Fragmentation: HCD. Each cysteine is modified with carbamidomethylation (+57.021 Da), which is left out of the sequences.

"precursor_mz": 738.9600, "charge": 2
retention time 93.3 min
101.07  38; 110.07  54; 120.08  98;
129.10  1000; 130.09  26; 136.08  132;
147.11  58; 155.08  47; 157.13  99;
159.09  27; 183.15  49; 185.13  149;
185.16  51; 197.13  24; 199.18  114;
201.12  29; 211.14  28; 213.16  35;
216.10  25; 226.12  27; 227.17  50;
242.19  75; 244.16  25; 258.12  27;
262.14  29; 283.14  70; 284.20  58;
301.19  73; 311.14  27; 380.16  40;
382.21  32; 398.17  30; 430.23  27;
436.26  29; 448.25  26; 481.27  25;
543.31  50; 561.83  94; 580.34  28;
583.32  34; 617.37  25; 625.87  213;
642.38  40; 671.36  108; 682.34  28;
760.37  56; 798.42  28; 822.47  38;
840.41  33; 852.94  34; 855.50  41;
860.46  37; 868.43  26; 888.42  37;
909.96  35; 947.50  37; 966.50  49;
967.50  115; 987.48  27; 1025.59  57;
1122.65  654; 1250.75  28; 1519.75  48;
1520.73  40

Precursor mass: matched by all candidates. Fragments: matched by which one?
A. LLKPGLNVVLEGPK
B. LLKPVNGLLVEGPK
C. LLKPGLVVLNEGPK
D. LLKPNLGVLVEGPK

A, sequence LLKPGLNVVLEGPK. Count of matched b and y ions: 13 for A, 11 for B, 11 for C and 11 for D.

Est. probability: 0.99
Ions assigned: 129.10 -> y1-H2O | 1122.65 -> y11 | 625.87 -> y12 2+ | 199.18 -> a2 | 561.83 -> y11 2+ | 301.19 -> y3 | 147.11 -> y1 | 1025.59 -> y10 | 543.31 -> y5 | 227.17 -> b2 | 855.50 -> y8 | 642.38 -> y6 | 382.21 -> internal PGLN | 1250.75 -> y12 | 580.34 -> internal PGLNVV | 430.23 -> y4 | 130.09 -> y1-NH3 | 244.16 -> y2 | 481.27 -> internal PGLNV | 617.37 -> y12-NH3 2+